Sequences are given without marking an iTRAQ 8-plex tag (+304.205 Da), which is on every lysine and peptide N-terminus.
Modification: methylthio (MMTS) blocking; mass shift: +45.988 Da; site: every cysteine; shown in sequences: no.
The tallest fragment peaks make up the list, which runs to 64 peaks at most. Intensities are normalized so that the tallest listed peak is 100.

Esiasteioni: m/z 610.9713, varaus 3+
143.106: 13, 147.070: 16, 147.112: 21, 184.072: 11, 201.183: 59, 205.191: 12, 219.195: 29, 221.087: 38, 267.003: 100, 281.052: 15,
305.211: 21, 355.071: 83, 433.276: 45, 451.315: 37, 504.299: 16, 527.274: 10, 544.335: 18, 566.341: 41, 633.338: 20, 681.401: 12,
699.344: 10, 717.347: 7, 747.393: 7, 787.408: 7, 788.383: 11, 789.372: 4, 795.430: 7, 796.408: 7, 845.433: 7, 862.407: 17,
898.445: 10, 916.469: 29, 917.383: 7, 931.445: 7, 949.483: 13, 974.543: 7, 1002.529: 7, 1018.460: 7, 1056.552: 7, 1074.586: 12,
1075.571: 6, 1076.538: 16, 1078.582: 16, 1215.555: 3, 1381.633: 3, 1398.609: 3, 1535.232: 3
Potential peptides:
  QAENDSSNDDK	almost certain, 99%
Chemical formula: C59[13C]14H119N21[15N]2O31; Mass error: +3.7 ppm; Bonds covered: 8 of 10; Source protein: Serrate RNA effector molecule homolog (SRRT, Q9BXP5); Protein positions: 314-324; Species: Homo sapiens
What each peak is: 433.28 [b1], 566.34 [y2], 451.32 [y1], 305.21 [whole tag], 633.34 [b3], 862.41 [b5], 504.30 [b2], 747.39 [b4], 795.43 [y4], 931.45 [b6-H2O], 1018.46 [b7-H2O], 1398.61 [y10]

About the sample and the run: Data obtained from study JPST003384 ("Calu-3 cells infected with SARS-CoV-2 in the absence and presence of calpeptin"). The sample analysed here came from Homo sapiens. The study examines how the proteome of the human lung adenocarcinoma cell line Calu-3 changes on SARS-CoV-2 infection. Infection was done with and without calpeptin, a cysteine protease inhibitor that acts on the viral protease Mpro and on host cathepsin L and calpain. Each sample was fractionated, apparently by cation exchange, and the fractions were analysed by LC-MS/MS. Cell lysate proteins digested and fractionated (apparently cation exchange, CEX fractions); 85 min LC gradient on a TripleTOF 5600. Recorded for this sample: strain: Calu-3; material: cells. The protein sample was treated with trypsin for digestion. The peptides were measured on TripleTOF 5600.